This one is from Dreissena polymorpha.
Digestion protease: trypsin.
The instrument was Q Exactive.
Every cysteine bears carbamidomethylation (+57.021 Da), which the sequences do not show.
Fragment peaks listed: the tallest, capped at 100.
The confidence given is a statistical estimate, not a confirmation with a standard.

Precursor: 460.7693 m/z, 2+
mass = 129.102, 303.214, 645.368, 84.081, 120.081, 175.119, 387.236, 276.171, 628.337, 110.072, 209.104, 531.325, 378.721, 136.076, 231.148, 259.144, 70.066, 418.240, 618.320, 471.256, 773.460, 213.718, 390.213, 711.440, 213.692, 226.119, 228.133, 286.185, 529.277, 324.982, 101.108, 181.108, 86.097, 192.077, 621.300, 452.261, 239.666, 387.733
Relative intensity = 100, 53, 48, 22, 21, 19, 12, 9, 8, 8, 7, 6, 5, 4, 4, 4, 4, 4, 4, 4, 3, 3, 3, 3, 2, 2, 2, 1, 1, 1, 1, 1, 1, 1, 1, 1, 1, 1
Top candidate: FKNLDKR - high
Modified residues: none; Molecular formula: C41H69N13O11; Backbone bonds with an ion: 6 of 6; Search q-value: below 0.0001; Protein match: Actin-related protein 2/3 complex subunit (DPMN_024500, A0A9D4RBN6); Taxon: Dreissena polymorpha; Measured neutral mass: 919.524 Da
Peak identities:
175.119,y1+
303.214,y2+
418.240,y3+
531.325,y4+
645.368,y5+
773.460,y6+
387.236,y6++
276.171,b2+
390.213,b3+
618.320,b5+
286.185,y2-NH3+
628.337,y5-NH3+
378.721,y6-NH3++
259.144,b2-NH3+
452.261,precursor-NH3++
228.133,NL internal
471.256,KNLD internal
84.081,imm. K-NH3
86.097,imm. L/I
101.108,imm. K
120.081,imm. F